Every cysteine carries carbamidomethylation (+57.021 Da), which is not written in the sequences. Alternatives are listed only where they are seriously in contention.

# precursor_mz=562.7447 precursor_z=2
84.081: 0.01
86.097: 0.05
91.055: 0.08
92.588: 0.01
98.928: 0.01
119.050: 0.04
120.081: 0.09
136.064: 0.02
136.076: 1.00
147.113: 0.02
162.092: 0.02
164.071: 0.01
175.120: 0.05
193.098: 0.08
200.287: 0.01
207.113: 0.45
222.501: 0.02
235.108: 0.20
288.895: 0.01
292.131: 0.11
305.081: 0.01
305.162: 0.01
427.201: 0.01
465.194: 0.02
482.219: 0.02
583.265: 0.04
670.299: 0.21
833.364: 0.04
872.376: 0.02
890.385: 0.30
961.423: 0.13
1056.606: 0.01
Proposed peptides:
* YAGYSTCFR [99%]
Modifications: only the fixed ones | Molecular formula: C50H69N13O15S | Mass error: -0.7 ppm | Cleavages seen: 7 of 8 | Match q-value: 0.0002 | Protein: serine--tRNA ligase (SMACR_07013, A0A8S8ZA81) | Location: 273-281 | Organism: Sordaria macrospora | Precursor neutral mass: 1123.475 Da | Order taken from the database: C7-F8
Peak labels: 175.120 y1, 482.219 y3, 583.265 y4, 670.299 y5, 833.364 y6, 890.385 y7, 961.423 y8, 235.108 b2, 292.131 b3, 305.162 y2-NH3, 465.194 y3-NH3, 872.376 y7-H2O, 207.113 a2, 120.081 imm(F), 136.076 imm(Y)

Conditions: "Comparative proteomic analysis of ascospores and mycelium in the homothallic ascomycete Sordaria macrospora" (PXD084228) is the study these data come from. organism=Sordaria macrospora. Recorded for this sample: genotype: wild type; medium: SWG medium. The proteins underwent trypsin digestion. Acquired on Q Exactive HF with HCD.